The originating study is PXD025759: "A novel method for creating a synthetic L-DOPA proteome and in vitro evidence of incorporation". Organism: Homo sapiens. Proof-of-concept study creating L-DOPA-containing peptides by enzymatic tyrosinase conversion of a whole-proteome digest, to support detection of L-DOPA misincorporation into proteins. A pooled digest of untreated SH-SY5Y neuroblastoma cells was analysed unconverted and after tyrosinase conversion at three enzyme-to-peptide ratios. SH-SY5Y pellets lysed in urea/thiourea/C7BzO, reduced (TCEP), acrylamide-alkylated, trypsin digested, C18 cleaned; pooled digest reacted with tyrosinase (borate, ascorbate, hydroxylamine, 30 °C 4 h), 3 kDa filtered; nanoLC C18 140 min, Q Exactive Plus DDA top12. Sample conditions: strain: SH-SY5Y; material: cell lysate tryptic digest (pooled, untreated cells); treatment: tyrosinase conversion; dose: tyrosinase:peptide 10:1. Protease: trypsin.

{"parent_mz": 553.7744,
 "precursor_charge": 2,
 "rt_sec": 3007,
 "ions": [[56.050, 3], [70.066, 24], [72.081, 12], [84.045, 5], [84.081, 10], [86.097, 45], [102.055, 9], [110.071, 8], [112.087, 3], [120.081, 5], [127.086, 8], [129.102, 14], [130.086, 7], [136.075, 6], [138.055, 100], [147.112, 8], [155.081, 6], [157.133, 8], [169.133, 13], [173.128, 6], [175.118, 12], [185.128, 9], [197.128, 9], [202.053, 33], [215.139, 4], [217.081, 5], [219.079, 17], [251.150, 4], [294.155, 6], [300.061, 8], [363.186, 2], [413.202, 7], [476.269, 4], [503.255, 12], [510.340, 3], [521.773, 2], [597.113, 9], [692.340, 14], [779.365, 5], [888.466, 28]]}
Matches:
1. AM[Oxidation]PVSELTDK: 99%
Molecular formula: C46H79N11O18S
Calculated mass: 1105.5325 Da
Protein: ADP-ribosylation factor 5 (ARF5, P84085)
Observed mass: 1105.534 Da
Order taken from the database: A1-M2, P3-V4, S5-E6, T8-D9
Peak labels:
- 147.11: y(1)
- 363.19: y(3)
- 476.27: y(4)
- 692.34: y(6)
- 888.47: y(8)
- 219.08: b(2)
- 129.10: y(1)-18
- 130.09: y(1)-17
- 294.16: y(5)-18^2
- 155.08: b(2)-64
- 521.77: precursor-64^2
- 413.20: int PVSE
- 70.07: imm. P
- 72.08: imm. V
- 84.05: imm. E-18
- 84.08: imm. K-17
- 86.10: imm. L/I
- 102.06: imm. E